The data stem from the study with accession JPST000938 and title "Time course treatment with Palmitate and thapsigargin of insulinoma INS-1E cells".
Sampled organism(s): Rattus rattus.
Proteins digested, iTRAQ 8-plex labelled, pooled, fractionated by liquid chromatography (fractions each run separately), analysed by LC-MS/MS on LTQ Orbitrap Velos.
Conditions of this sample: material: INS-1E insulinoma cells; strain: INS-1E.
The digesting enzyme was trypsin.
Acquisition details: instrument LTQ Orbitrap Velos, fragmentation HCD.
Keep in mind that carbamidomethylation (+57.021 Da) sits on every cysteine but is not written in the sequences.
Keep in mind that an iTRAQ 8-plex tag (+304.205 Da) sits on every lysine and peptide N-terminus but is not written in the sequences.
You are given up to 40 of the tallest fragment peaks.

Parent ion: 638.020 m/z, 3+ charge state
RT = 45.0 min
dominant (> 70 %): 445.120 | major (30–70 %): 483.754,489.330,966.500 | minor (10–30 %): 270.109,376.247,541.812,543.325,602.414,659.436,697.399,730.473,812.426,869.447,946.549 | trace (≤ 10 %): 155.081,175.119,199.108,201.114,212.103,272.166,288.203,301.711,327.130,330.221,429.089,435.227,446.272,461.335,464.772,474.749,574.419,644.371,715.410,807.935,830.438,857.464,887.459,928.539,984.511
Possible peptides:
* ALIGATDPGD[Dehydrated]ATPGTIR [70%]
* ALIGATDPGDAT[Dehydrated]PGTIR [10%]
Too few site-determining ions to place the modification firmly.
What each peak is (top candidate): 155.081 internal-PG, 175.119 y1, 199.108 internal-TP, 270.109 internal-DPG, 272.166 y5++, 288.203 y2, 327.130 internal-GD[Dehydrated]AT, 376.247 b1, 435.227 y9++, 446.272 y4, 461.335 a2, 474.749 y10-H2O++, 483.754 y10++, 489.330 b2, 543.325 y5, 574.419 a3, 602.414 b3, 644.371 y6, 659.436 b4, 697.399 y7-H2O, 715.410 y7, 730.473 b5, 812.426 y8, 869.447 y9, 928.539 b7-H2O, 946.549 b7, 966.500 y10